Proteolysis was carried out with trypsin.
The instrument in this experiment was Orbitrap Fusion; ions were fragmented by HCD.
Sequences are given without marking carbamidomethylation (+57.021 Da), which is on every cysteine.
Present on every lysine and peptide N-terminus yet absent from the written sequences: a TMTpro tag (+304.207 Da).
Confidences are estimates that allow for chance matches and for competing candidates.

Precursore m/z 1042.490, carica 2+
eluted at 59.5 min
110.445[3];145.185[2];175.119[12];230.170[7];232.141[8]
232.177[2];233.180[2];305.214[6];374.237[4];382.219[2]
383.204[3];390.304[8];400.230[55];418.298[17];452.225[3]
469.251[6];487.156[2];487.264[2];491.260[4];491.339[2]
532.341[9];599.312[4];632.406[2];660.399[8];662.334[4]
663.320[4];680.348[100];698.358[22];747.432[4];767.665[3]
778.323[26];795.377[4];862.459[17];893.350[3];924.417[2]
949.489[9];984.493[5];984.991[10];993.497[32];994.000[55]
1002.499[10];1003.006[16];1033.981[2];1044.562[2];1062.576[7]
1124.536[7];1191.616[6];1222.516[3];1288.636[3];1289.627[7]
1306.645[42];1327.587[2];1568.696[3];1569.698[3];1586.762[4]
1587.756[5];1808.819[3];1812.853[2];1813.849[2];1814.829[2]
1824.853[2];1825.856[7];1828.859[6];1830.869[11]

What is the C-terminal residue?
Arginine, written R.

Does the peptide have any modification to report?
Yes. Reportable: phosphorylation on S12.

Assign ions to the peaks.
175.119 is y1; 232.141 is y2; 305.214 is tag ion; 382.219 is y4-18; 383.204 is y4-17; 390.304 is a1; 400.230 is y4; 418.298 is b1; 469.251 is y5-98; 532.341 is b2; 632.406 is a3; 660.399 is b3; 680.348 is y7-98; 747.432 is b4; 778.323 is y7; 795.377 is y8-98; 862.459 is b5; 893.350 is y8; 924.417 is y9-98; 949.489 is b6; 993.497 is precursor-98(2+); 994.000 is precursor-98(2+)+i; 1033.981 is precursor-17(2+); 1044.562 is b7-18; 1062.576 is b7; 1124.536 is y11-98; 1191.616 is b8; 1222.516 is y11; 1288.636 is b9-18; 1289.627 is b9-17; 1306.645 is b9; 1568.696 is y15-98; 1569.698 is y15-98+i; 1586.762 is b12-98; 1587.756 is b12-98+i

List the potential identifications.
{"LNQSDSIEDPNS(ph)PAGR": 0.99}

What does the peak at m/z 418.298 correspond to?
The peak at m/z 418.298 comes from b1, that is, the first residue (L), charge 1+.

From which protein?
Protein Hook homolog 3 (Hook3, Q8BUK6), residues 227 to 242.